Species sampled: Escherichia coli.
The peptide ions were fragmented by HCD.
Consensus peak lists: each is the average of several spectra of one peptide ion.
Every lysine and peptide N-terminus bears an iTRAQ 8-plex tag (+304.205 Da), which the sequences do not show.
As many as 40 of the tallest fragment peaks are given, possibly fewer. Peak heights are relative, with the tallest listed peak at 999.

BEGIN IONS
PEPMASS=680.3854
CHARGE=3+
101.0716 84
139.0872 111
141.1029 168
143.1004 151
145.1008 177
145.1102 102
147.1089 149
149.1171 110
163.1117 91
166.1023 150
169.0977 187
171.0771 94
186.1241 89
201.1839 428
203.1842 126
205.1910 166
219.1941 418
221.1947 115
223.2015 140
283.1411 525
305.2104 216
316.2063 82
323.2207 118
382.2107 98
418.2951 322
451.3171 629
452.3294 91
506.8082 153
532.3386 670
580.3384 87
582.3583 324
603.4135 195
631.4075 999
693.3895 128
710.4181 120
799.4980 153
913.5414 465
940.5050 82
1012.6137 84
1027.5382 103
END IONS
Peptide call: LNVPANVSTEQMK [0.99]
Mods: only the fixed ones | Monoisotopic mass: 2038.1342 Da | Matched intensity: 64% | Bonds covered: 10 of 12 | Protein: Thiol:disulfide interchange protein DsbG (dsbG, P77202)
Annotated peaks:
mz,ion
631.4075,b3
532.3386,b2
451.3171,y1
283.1411,PAN internal
913.5414,b6
582.3583,y2
418.2951,b1
305.2104,tag ion
603.4135,a3
169.0977,PA internal
141.1029,PA-CO internal
799.4980,b5
693.3895,y3-NH3
710.4181,y3
1027.5382,y6
382.2107,NVPA internal
101.0716,Imm-Q
1012.6137,b7
940.5050,y5